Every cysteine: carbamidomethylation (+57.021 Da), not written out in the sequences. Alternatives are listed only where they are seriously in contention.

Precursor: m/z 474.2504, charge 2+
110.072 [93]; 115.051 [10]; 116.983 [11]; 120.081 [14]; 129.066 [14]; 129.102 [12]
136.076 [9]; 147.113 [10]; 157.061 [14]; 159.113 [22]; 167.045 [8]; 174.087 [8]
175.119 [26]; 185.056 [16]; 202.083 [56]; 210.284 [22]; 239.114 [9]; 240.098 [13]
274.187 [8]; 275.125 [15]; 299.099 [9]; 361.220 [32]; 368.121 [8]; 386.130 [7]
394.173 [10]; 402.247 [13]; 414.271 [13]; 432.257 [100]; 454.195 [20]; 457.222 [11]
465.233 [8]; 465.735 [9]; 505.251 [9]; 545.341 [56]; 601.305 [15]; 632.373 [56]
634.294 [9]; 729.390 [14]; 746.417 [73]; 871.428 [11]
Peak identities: [(175.119, "y1"), (274.187, "y2"), (361.220, "y3"), (432.257, "y4"), (545.341, "y5"), (632.373, "y6"), (746.417, "y7"), (202.083, "b2"), (729.390, "y7-NH3"), (185.056, "b2-NH3"), (299.099, "b3-NH3"), (386.130, "b4-NH3"), (174.087, "a2"), (465.735, "precursor-NH3²⁺")]
Match: SNNSLASVR (99%)
Monoisotopic mass: 946.4832 Da
Mass error: +3.2 ppm
Bond coverage: 7 of 8
Source protein: RNA-binding protein 43 (RBM43, Q6ZSC3)
Protein positions: 199-207
Residues the ladder does not order: S1-N2

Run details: The sample is from Homo sapiens. Sample details: strain: U2OS; material: cells; method: Q Exactive HF; fraction: F3. Proteins were subjected to digestion with trypsin. The experiment used HCD for fragmentation.